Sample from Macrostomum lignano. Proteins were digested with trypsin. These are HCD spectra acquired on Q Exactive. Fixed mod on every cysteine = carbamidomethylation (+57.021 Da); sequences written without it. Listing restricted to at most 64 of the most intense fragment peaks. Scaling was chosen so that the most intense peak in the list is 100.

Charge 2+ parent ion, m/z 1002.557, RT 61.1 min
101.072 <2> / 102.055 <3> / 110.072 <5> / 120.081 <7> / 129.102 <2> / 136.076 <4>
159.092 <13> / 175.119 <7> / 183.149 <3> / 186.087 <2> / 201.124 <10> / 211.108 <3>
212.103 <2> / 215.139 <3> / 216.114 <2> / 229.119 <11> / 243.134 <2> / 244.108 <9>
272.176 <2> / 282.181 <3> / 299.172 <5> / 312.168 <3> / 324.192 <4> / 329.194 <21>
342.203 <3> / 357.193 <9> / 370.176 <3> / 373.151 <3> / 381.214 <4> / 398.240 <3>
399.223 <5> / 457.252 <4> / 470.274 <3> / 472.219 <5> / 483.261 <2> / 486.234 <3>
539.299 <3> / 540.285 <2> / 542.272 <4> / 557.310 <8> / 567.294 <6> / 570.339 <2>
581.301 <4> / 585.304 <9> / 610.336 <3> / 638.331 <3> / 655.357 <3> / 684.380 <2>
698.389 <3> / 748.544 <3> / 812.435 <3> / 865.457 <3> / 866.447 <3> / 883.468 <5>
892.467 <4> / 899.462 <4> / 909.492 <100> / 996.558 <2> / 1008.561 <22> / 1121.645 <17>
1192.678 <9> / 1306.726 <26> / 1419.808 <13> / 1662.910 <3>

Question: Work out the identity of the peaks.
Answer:
ion	m/z
y1 +R	175.119
y3 +PG	329.194
y4 +Q	457.252
y5 +I	570.339
y6 +N	684.380
y9 +PGA	909.492
y10 +V	1008.561
y11 +L	1121.645
y13 +NA	1306.726
y14 +I	1419.808
y16 +GW	1662.910
b2 +EV	229.119
b3 +I	342.203
b4 +G	399.223
b5 +W	585.304
b6 +I	698.389
b7 +N	812.435
b8 +A	883.468
b9 +L	996.558
b11 +VP	1192.678
y3-NH3	312.168
y9-NH3	892.467
b2-H2O	211.108
b3-H2O	324.192
b4-H2O	381.214
b5-H2O	567.294
b8-H2O	865.457
b8-NH3	866.447
a1	102.055
a2	201.124
a5	557.310
int(NA)	186.087
int(GW-CO)	216.114
int(GW)	244.108
int(INA)	299.172
int(IGW)	357.193
int(NALV)	398.240
int(IGWI)	470.274
int(PGANIQ)	581.301
imm Q	101.072
imm W	159.092

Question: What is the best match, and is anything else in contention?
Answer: EVIGWINALVPGANIQPGR (prob. 0.99)

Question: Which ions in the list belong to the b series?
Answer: b2, b3, b4, b5, b6, b7, b8, b9 and b11.

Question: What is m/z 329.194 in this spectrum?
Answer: What appears at m/z 329.194 is y3, namely the last 3 residues (PGR), charge 1+.

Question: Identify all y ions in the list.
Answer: y1, y3, y4, y5, y6, y9, y10, y11, y13, y14 and y16.

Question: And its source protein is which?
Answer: Calponin (BOX15_Mlig024485g1, A0A267EGI1), residues 29 to 47; the same sequence is also encoded elsewhere (other genes: 5).